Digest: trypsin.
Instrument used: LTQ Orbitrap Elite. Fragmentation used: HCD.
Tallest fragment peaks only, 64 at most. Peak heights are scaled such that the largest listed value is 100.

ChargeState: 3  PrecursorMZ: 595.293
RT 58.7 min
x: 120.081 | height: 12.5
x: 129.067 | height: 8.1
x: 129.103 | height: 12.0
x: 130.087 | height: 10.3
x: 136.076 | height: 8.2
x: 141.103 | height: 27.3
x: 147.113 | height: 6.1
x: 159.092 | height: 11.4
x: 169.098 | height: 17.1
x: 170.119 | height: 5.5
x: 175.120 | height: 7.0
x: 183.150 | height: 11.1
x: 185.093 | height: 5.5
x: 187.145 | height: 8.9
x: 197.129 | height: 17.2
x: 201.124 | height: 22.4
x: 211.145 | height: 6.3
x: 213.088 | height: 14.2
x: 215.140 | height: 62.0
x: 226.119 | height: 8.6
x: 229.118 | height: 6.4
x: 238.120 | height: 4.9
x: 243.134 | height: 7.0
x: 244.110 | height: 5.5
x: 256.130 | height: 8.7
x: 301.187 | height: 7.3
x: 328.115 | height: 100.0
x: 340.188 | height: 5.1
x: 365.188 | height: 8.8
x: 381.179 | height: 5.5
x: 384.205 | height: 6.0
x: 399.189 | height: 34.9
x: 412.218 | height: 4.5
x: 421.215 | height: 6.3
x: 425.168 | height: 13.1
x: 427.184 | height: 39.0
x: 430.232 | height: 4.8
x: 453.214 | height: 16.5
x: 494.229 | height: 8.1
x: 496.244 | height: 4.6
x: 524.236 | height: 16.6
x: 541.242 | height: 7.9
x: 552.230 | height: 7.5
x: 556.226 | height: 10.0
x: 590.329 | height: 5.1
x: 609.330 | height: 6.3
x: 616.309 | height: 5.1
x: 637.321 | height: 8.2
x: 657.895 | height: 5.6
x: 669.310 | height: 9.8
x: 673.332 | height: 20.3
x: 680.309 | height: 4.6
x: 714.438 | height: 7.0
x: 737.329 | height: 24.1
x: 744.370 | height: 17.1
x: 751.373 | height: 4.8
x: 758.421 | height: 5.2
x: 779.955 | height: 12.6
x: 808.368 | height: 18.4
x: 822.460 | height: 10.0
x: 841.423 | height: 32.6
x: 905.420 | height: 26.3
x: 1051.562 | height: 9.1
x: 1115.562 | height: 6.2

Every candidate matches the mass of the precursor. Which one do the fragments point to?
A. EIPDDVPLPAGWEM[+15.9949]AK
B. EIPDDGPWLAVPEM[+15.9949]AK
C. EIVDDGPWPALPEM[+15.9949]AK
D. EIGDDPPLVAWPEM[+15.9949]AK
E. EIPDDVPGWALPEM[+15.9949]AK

Option A. A count of matched b and y ions gives 12 for A, 5 for B, 4 for C, 4 for D and 7 for E.

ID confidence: high, 99%
Annotated peaks: {"147.113": "y_1+", "365.188": "y_3+", "494.229": "y_4+", "680.309": "y_5+", "737.329": "y_6+", "808.368": "y_7+", "905.420": "y_8+", "453.214": "y_8++", "1115.562": "y_10+", "243.134": "b_2+", "340.188": "b_3+", "669.310": "b_6+", "129.103": "y_1-H2O+", "130.087": "y_1-NH3+", "201.124": "y_2-NH3+", "301.187": "y_3-CH4SO+", "430.232": "y_4-CH4SO+", "616.309": "y_5-CH4SO+", "673.332": "y_6-CH4SO+", "744.370": "y_7-CH4SO+", "841.423": "y_8-CH4SO+", "421.215": "y_8-CH4SO++", "1051.562": "y_10-CH4SO+", "552.230": "b_5-H2O+", "215.140": "a_2+", "226.119": "int PAG", "328.115": "int PDD", "427.184": "int PDDV", "524.236": "int PDDVP", "541.242": "int PAGWE", "637.321": "int PDDVPL", "159.092": "immonium W"}